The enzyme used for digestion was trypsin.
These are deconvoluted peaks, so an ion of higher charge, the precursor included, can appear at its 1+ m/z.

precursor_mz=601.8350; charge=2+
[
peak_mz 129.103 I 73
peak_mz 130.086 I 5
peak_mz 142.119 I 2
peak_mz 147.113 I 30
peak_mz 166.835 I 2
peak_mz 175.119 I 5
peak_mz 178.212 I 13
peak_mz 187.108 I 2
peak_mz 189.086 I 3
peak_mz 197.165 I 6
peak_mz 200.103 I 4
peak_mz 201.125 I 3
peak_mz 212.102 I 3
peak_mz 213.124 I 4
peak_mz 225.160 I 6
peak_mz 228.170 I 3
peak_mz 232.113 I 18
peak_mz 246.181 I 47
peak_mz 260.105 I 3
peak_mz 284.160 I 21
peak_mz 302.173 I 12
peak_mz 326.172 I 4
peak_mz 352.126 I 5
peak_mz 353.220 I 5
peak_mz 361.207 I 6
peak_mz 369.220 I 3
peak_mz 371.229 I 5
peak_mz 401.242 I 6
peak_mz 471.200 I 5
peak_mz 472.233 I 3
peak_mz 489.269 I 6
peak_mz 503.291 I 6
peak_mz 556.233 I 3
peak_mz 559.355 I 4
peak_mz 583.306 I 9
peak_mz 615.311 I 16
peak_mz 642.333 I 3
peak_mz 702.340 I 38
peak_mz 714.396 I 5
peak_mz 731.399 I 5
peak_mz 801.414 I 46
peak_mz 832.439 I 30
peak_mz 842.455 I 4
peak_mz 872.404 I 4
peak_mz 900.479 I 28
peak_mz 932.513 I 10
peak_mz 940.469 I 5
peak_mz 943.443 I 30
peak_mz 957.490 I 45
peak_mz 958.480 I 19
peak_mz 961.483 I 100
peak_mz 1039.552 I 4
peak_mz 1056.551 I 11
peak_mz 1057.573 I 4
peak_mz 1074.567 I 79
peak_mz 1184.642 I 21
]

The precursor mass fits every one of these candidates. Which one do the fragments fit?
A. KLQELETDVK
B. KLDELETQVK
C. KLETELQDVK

KLETELQDVK (C). Series b and y, matched ions: 8 for A, 6 for B and 13 for C.

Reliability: 0.99
Peak identities: 129.103 is y1-H2O+, 130.086 is y1-NH3+, 147.113 is y1+, 225.160 is b2-NH3+, 228.170 is y2-H2O+, 246.181 is y2+, 353.220 is b3-H2O+, 361.207 is y3+, 371.229 is b3+, 472.233 is y4-NH3+, 489.269 is y4+, 583.306 is b5-H2O+, 714.396 is b6+, 731.399 is y6+, 832.439 is y7+, 842.455 is b7+, 940.469 is b8-NH3+, 957.490 is b8+, 961.483 is y8+, 1056.551 is b9+, 1074.567 is y9+